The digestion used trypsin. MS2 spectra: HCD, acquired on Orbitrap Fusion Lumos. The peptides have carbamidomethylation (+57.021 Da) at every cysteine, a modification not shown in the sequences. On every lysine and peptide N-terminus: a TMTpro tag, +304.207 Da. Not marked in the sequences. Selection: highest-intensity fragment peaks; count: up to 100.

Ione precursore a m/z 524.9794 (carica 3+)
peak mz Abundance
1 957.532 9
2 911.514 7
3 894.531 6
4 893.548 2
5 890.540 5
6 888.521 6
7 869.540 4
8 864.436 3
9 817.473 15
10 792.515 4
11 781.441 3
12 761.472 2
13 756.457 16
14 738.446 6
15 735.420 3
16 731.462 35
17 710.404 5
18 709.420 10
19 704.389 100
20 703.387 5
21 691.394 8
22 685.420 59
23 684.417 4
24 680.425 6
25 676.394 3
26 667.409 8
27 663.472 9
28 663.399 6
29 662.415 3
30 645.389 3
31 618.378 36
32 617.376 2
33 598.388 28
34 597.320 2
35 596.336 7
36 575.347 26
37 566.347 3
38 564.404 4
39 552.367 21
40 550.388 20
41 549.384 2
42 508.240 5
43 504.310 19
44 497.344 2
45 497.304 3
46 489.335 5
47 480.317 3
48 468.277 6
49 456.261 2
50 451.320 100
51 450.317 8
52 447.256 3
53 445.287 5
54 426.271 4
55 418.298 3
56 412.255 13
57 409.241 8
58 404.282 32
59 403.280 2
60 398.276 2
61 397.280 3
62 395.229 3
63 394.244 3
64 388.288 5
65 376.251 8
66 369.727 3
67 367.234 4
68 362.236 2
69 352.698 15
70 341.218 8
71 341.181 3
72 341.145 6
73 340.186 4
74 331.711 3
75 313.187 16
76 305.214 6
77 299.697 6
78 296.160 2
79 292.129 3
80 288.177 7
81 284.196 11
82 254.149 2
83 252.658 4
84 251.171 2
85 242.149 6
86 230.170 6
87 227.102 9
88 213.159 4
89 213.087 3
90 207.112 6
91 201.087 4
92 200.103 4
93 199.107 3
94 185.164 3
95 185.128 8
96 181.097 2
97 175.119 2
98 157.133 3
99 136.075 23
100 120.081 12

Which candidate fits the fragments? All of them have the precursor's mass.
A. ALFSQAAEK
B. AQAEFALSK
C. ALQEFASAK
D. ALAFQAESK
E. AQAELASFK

E
Matched b and y fragment ions: 3 for A, 6 for B, 4 for C, 5 for D and 11 for E.

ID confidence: 99%
Peak identities:
m/z 120.081: imm F
m/z 157.133: internal-LA-CO
m/z 185.128: internal-LA
m/z 200.103: internal-QA
m/z 201.087: internal-AE
m/z 299.697: y2 2+
m/z 305.214: cleaved tag
m/z 369.727: y4-H2O 2+
m/z 376.251: b1
m/z 426.271: y5-H2O 2+
m/z 451.320: y1
m/z 504.310: b2
m/z 575.347: b3
m/z 598.388: y2
m/z 667.409: y3-H2O
m/z 676.394: a4
m/z 685.420: y3
m/z 704.389: b4
m/z 738.446: y4-H2O
m/z 756.457: y4
m/z 817.473: b5
m/z 869.540: y5
m/z 957.532: b7-H2O